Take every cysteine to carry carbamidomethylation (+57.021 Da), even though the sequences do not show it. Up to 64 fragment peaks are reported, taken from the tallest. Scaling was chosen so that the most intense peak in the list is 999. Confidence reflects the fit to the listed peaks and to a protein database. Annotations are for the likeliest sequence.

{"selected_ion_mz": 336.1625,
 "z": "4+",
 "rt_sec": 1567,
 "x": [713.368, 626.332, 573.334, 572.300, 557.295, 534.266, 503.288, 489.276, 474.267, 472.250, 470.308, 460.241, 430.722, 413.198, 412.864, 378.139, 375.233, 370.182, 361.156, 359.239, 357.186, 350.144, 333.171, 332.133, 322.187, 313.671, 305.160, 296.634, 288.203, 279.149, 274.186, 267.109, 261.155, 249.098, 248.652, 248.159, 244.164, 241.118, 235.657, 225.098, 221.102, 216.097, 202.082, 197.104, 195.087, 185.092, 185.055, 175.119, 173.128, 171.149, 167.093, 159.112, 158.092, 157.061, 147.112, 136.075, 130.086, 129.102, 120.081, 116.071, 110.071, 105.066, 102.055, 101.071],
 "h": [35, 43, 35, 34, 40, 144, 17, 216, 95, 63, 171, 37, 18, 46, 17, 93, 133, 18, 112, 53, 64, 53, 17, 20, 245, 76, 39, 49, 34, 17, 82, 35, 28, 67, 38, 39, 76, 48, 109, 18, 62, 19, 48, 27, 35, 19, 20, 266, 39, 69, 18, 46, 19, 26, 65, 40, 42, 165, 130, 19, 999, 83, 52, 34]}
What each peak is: 175.119 = y1 | 274.186 = y2 | 375.233 = y3 | 489.276 = y4 | 626.332 = y5 | 313.671 = y5^2 | 713.368 = y6 | 357.186 = y6^2 | 430.722 = y7^2 | 333.171 = y8^3 | 216.097 = b2 | 158.092 = y1-NH3 | 472.250 = y4-NH3 | 305.160 = y5-NH3^2 | 197.104 = SH-CO internal | 225.098 = SH internal | 249.098 = EH-H2O internal | 267.109 = EH internal | 101.071 = imm(Q) | 102.055 = imm(E) | 110.071 = imm(H) | 120.081 = imm(F)
Best hit: SQEHFSHNTVR [99%]
PTMs: none
Elemental formula: C56H84N20O19
Theoretical neutral mass: 1340.6222 Da
Mass error: -0.9 ppm
Bond coverage: 9 of 10
Taxon: Mus musculus

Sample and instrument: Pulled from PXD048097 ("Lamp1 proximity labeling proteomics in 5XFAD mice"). The sample was sourced from Mus musculus. Proximity-labeled proteins enriched, separated by gel; gel slices reduced (DTT), alkylated (iodoacetamide), trypsin-digested in-gel, peptides extracted with 80% ACN/0.1% TFA; LC-MS/MS on Q Exactive. Protease for the digest: trypsin. Spectra from Q Exactive, fragmentation method HCD.